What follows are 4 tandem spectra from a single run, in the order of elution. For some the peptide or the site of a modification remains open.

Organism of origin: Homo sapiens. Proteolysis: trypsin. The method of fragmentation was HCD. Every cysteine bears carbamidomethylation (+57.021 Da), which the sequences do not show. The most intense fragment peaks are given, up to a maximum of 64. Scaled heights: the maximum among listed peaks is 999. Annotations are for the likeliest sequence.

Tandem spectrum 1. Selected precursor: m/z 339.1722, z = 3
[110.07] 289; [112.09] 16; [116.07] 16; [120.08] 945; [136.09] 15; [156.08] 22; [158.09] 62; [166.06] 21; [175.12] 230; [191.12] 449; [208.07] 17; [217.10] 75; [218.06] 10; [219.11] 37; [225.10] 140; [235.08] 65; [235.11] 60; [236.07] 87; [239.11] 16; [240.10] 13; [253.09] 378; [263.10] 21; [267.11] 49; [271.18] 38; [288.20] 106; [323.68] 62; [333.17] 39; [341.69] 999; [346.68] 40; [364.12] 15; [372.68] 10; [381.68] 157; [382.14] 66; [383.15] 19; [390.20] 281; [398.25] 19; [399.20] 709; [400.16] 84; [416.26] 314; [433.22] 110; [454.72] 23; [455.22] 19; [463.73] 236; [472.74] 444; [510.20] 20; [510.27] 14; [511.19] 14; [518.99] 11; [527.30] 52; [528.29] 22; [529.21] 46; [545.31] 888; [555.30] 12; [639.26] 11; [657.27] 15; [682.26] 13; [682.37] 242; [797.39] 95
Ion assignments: 110.07 (H immonium); 112.09 (R-NH3 immonium); 120.08 (F immonium); 158.09 (y1-NH3+); 175.12 (y1+); 191.12 (a2+); 219.11 (b2+); 225.10 (internal-DH-CO); 235.11 (internal-FD-CO); 239.11 (internal-HE-CO); 253.09 (internal-DH); 263.10 (internal-FD); 267.11 (internal-HE); 271.18 (y2-NH3+); 288.20 (y2+); 333.17 (y5-NH3++); 341.69 (y5++); 364.12 (internal-DHE-H2O); 382.14 (internal-DHE); 390.20 (y6-H2O++); 398.25 (y3-H2O+); 399.20 (y6++); 416.26 (y3+); 463.73 (y7-H2O++); 472.74 (y7++); 510.20 (internal-DHEQ); 527.30 (y4-H2O+); 529.21 (internal-FDHE); 545.31 (y4+); 682.37 (y5+); 797.39 (y6+)
ID: AFDHEQLR (prob. 99%)

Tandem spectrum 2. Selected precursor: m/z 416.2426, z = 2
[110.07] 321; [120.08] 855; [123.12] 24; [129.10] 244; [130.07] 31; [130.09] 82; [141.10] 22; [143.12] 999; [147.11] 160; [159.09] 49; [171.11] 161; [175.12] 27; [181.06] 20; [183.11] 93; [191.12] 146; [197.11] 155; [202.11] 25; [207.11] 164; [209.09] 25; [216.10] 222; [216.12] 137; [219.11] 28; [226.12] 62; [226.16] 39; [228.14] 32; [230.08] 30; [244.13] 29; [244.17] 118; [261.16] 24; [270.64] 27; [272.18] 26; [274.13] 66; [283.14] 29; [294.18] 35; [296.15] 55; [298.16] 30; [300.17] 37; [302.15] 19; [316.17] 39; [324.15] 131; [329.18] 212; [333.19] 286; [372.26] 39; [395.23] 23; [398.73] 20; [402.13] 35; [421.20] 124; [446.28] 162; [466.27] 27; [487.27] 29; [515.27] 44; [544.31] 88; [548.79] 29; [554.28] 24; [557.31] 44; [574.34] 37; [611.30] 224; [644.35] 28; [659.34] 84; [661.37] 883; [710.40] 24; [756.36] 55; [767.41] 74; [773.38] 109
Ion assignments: 129.10 (y1-H2O+); 130.09 (y1-NH3+); 143.12 (a2+); 147.11 (y1+); 159.09 (W immonium); 171.11 (b2+); 316.17 (y2-NH3+); 329.18 (internal-ISQ); 333.19 (y2+); 446.28 (y3+); 515.27 (internal-SQLW); 557.31 (y4-NH3+); 574.34 (y4+); 644.35 (y5-NH3+); 661.37 (y5+)
ID: GISQLWK (prob. 99%)

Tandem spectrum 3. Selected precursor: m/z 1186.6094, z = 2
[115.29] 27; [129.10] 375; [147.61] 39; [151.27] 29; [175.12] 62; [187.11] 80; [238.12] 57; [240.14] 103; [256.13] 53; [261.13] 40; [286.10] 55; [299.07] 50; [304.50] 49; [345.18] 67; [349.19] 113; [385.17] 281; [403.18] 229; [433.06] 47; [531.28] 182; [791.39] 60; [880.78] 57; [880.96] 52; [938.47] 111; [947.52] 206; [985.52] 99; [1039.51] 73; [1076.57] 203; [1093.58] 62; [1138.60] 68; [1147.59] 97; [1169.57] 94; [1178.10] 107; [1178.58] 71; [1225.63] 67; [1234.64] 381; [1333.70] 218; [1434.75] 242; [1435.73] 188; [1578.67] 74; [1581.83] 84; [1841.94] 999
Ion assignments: 175.12 (y1+); 187.11 (b2+); 256.13 (b3-H2O+); 261.13 (internal-PY); 345.18 (internal-SEK); 349.19 (y3+); 385.17 (b4-H2O+); 403.18 (b4+); 531.28 (b5+); 791.39 (b7+); 938.47 (b8+); 947.52 (y9+); 985.52 (y18++); 1039.51 (b9+); 1076.57 (y10+); 1138.60 (b10+); 1147.59 (y11+); 1178.10 (p-NH3++); 1225.63 (b11+); 1234.64 (y12+); 1333.70 (y13+); 1434.75 (y14+); 1581.83 (y15+); 1841.94 (y17+)
ID: VSSEKPYFTVSAESGELLVSSR (prob. 99%)

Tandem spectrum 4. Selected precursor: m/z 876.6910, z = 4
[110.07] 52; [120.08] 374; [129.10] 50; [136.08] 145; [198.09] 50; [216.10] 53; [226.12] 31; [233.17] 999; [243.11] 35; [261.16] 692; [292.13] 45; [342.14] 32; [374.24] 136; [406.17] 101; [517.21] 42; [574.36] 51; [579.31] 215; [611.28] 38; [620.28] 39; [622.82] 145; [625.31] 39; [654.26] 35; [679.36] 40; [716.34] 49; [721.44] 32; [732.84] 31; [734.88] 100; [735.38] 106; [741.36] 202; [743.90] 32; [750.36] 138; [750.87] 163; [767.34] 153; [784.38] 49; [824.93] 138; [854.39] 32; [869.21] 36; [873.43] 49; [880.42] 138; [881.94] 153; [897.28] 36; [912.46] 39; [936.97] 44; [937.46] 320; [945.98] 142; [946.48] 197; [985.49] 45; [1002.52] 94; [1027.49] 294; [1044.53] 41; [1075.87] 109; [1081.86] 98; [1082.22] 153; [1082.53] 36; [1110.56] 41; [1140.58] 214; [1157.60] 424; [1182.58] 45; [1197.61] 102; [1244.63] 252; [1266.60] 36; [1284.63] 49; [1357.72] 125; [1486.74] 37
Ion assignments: 110.07 (H immonium); 120.08 (F immonium); 129.10 (y1-H2O+); 136.08 (Y immonium); 198.09 (internal-NT-H2O); 216.10 (internal-NT); 233.17 (a2+); 243.11 (internal-QN); 261.16 (b2+); 292.13 (internal-YQ); 374.24 (b3+); 406.17 (internal-QNY); 574.36 (y5+); 579.31 (y10++); 622.82 (y11++); 679.36 (y12++); 721.44 (y6+); 734.88 (y13-NH3++); 735.38 (y13-NH3++ iso1); 741.36 (b15-H2O++); 750.36 (b15++); 750.87 (b15++ iso1); 824.93 (y14++); 873.43 (y15-NH3++); 881.94 (y15++); 912.46 (b9+); 936.97 (y16-H2O++); 937.46 (y16-NH3++); 945.98 (y16++); 946.48 (y16++ iso1); 1002.52 (y17++); 1027.49 (b10+); 1044.53 (y18-NH3++); 1140.58 (b11+); 1157.60 (y10+); 1197.61 (b12+); 1244.63 (y11+); 1266.60 (b13-H2O+); 1284.63 (b13+); 1357.72 (y12+)
ID: FILGSAHDADIGSNTLQNYQLSPSDHFSLINK at M+1 (prob. 45%); else FILGSAHDADIGSN[Deamidated]TLQNYQLSPSDHFSLINK (prob. 25%); else FILGSAHDADIGSNTLQ[Deamidated]NYQLSPSDHFSLINK (prob. 15%); else anything else (prob. 15%)